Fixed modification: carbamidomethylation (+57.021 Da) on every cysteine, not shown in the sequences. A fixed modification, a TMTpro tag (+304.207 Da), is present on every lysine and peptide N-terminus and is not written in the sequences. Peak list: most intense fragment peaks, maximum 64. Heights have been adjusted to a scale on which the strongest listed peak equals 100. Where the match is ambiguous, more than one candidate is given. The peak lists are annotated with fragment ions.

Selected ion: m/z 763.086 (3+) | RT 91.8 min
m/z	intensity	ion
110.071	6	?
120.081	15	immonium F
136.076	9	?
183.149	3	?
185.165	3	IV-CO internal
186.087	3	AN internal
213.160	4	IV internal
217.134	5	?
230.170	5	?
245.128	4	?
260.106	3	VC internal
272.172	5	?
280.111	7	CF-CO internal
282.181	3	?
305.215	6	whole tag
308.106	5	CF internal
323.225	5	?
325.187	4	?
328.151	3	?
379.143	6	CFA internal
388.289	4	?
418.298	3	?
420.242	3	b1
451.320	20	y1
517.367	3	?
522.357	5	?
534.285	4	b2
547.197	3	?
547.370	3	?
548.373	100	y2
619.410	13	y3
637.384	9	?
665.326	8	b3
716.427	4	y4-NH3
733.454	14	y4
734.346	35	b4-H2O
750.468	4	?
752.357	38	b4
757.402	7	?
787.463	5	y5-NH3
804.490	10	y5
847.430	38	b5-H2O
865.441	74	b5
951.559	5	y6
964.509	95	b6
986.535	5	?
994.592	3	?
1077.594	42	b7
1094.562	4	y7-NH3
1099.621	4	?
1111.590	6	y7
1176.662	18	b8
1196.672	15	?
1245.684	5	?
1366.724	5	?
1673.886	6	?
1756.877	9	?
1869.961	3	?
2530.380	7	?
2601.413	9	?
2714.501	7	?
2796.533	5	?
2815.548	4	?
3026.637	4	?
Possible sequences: {"DNMSIVLVCFANAPK": 0.99}
Formula: C89[13C]14H169N21[15N]4O28S2 | Share of listed intensity explained: 76% | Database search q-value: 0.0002 | Protein match: Protein phosphatase 1B (Ppm1b, P35815) | Location: 286-300 | Order not shown by the fragments: none

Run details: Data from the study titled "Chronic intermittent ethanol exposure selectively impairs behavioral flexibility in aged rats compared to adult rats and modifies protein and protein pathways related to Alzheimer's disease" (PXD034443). Organism(s): Rattus norvegicus. Conditions of this sample: material: hippocampus; time: young adult (8 weeks old at start); tmt mix: ethanol gavage and water gavage rats; fraction: 14. Digest: trypsin. Tandem mass spectra were obtained on Q Exactive HF.